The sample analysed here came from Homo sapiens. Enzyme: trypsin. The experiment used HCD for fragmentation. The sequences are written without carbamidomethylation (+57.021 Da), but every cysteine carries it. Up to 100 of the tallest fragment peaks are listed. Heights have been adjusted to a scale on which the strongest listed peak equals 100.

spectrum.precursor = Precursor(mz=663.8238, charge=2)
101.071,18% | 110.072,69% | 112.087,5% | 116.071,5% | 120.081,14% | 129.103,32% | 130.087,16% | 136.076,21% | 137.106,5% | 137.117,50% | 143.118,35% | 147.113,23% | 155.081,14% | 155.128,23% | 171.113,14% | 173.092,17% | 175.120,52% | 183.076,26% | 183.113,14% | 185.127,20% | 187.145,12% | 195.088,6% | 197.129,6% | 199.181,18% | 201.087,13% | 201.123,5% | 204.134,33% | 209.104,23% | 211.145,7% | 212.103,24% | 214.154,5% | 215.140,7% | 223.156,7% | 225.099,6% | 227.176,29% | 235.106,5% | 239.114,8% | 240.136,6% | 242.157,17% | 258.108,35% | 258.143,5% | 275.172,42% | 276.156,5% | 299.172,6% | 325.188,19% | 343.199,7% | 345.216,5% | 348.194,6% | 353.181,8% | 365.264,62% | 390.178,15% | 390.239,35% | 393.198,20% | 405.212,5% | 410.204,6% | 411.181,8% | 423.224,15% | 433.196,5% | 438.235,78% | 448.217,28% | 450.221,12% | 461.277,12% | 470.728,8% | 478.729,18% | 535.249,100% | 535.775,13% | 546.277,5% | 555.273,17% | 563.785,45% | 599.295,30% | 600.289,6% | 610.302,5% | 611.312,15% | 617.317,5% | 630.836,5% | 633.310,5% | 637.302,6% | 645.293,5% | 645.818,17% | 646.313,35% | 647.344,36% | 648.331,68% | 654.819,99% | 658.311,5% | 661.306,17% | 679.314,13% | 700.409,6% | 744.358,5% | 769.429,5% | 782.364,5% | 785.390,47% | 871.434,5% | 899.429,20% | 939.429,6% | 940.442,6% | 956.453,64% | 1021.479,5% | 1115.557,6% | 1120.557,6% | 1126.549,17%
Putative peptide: Q(+0.98)AGLGNHLSGSER (99%)
Modifications: deamidation on Q1
Error: +0.5 ppm
Share of listed intensity explained: 49%
Bond coverage: 10 of 12
From protein: Transforming growth factor-beta-induced protein ig-h3 (TGFBI, Q15582)
Protein positions: 397-409
Precursor neutral mass: 1325.633 Da
Ions assigned:
| m/z | ion |
|---|---|
| 110.072 | imm H |
| 112.087 | imm R-17 |
| 143.118 | int. GL-28 |
| 171.113 | int. GL |
| 173.092 | a2 |
| 175.120 | y1 |
| 183.076 | b2-18 |
| 183.113 | int. LS-18 |
| 201.087 | b2 |
| 201.123 | int. LS |
| 240.136 | int. LSG-18 |
| 258.108 | b3 |
| 258.143 | int. LSG |
| 299.172 | int. AGLG |
| 353.181 | b4-18 |
| 393.198 | y7^2+ |
| 410.204 | b5-18 |
| 411.181 | b5-17 |
| 448.217 | y4 |
| 450.221 | y8^2+ |
| 478.729 | y9^2+ |
| 535.249 | y5 |
| 555.273 | y11-17^2+ |
| 563.785 | y11^2+ |
| 599.295 | y12^2+ |
| 648.331 | y6 |
| 654.819 | p-18^2+ |
| 661.306 | b7-18 |
| 679.314 | b7 |
| 785.390 | y7 |
| 899.429 | y8 |
| 939.429 | y9-17 |
| 956.453 | y9 |
| 1126.549 | y11 |